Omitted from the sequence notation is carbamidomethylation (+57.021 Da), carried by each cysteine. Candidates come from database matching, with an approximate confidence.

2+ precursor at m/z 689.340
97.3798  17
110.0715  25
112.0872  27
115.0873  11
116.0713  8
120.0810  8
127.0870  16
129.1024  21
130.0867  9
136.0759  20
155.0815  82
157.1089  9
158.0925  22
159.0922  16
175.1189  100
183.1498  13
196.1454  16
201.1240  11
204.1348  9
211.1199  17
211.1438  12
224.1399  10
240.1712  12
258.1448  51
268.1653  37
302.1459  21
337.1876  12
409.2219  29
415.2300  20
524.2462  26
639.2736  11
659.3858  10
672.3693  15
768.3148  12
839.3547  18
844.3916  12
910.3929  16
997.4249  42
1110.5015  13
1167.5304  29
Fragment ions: y1 +R 175.1189; y3 +YA 409.2219; y4 +D 524.2462; y5 +D 639.2736; y6 +E 768.3148; y7 +A 839.3547; y8 +A 910.3929; y9 +S 997.4249; y10 +L 1110.5015; y11 +G 1167.5304; b2 +LP 211.1438; b3 +G 268.1653; y1-18 157.1089; y1-17 158.0925; a2 183.1498; a3 240.1712; int(PG-28) 127.0870; int(PG) 155.0815; int(LS) 201.1240; int(GLS) 258.1448; R-17 immonium 112.0872; Y immonium 136.0759
Candidates: {"LPGLSAAEDDYAR": "99%"}
Formula: C59H92N16O22; Calculated mass: 1376.6572 Da; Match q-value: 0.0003; From protein: Uncharacterized protein (CHLRE_01g017650v5, A0A2K3E5X9); Residues: 59-71; Termini: one end was not made by the enzyme; Order not shown by the fragments: L1-P2, Y11-A12

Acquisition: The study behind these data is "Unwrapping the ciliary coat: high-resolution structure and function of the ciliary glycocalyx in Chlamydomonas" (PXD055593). Sampled organism(s): Chlamydomonas reinhardtii. Digestion: trypsin. Mass spectrometer Q Exactive HF, fragmentation HCD.